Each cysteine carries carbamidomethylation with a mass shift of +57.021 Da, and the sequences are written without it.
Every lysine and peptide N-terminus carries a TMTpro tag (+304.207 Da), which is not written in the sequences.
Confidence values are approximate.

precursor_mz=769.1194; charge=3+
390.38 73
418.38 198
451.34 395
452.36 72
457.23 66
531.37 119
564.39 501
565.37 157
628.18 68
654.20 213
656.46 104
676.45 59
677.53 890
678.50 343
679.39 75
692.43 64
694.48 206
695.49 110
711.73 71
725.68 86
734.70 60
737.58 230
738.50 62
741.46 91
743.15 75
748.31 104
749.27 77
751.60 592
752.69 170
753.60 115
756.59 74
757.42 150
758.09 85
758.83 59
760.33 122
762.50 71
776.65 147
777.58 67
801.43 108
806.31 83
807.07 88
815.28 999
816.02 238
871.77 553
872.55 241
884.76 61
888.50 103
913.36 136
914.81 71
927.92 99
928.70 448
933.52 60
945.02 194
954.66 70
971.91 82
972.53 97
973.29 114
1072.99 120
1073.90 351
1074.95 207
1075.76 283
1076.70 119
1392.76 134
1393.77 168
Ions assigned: 451.34 y1; 564.39 y2; 677.53 y3; 776.65 y4; 945.02 y15^2+; 418.38 b1; 531.37 b2; 694.48 b3; 933.52 b6; 1392.76 b11; 815.28 b13^2+; 871.77 b14^2+; 927.92 b15^2+; 676.45 b3-H2O; 972.53 b7-H2O; 756.59 b12-H2O^2+; 390.38 a1; 452.36 y1 M+1; 565.37 y2 M+1; 678.50 y3 M+1; 695.49 b3 M+1; 777.58 y4 M+1
Top hit: ILYAPAGSEADHVILK
How sure: confident
Theoretical neutral mass: 2304.3339 Da; Precursor error: +1.1 ppm; Bonds covered: 9 of 15; Source protein: ATP-binding cassette sub-family A member 2 (Abca2, Q9ESR9); Protein's organism: Rattus norvegicus; Order not shown by the fragments: A4-A6, G7-D11

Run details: The biological material was derived from Rattus norvegicus. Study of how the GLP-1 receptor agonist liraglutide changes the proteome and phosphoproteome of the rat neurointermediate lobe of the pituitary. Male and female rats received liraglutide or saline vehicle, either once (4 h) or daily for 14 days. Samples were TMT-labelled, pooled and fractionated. Conditions of this sample: material: neurointermediate lobe of pituitary; strain: Sprague Dawley; fraction: 10. The digest was prepared with trypsin. The peptide ions were fragmented by CID; the mass spectrometer was Orbitrap Fusion Lumos. MS2 resolution: low (0.5 m/z tolerance).